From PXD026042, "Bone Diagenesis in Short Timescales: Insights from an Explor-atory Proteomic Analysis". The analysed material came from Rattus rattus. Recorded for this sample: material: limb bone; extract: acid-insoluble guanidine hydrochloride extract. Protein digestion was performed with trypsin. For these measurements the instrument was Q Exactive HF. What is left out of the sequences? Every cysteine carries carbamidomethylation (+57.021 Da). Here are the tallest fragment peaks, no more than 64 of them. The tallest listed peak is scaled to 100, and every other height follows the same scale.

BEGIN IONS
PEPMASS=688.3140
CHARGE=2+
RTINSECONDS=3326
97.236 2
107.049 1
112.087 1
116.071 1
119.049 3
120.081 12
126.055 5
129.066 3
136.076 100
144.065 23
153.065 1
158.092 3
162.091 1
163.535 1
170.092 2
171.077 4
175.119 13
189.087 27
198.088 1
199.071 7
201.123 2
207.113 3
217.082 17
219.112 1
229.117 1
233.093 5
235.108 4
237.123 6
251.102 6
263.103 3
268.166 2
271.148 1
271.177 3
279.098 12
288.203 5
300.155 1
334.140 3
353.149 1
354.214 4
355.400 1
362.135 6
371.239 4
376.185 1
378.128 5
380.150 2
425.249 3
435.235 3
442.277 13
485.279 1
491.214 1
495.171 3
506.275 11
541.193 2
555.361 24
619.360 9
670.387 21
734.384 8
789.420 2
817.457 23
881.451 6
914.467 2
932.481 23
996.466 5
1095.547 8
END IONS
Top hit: DTYDFDIAM[+15.9949]LR
Confidence: almost certain, 99%
PTMs: oxidation on M9
Calculated mass: 1374.6126 Da
Precursor error: +0.6 ppm
Bond coverage: 9 of 10
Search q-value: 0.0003
Stretches of unproven order: D1-T2
Peaks accounted for: 112.09 (imm R-NH3), 120.08 (imm F), 136.08 (imm Y), 158.09 (y(1)-NH3), 175.12 (y(1)), 189.09 (a(2)), 199.07 (b(2)-H2O), 201.12 (internal DI-CO), 217.08 (b(2)), 229.12 (internal DI), 235.11 (internal DF-CO), 251.10 (internal YD-CO), 263.10 (internal DF), 271.18 (y(2)-NH3), 279.10 (internal YD), 288.20 (y(2)), 300.16 (internal DIA), 362.14 (b(3)-H2O), 371.24 (y(3)-CH4SO), 376.19 (internal FDI), 378.13 (internal DFD), 380.15 (b(3)), 435.24 (y(3)), 442.28 (y(4)-CH4SO), 491.21 (internal DFDI), 495.17 (b(4)), 506.28 (y(4)), 541.19 (internal YDFD), 555.36 (y(5)-CH4SO), 619.36 (y(5)), 670.39 (y(6)-CH4SO), 734.38 (y(6)), 817.46 (y(7)-CH4SO), 881.45 (y(7)), 932.48 (y(8)-CH4SO), 1095.55 (y(9)-CH4SO)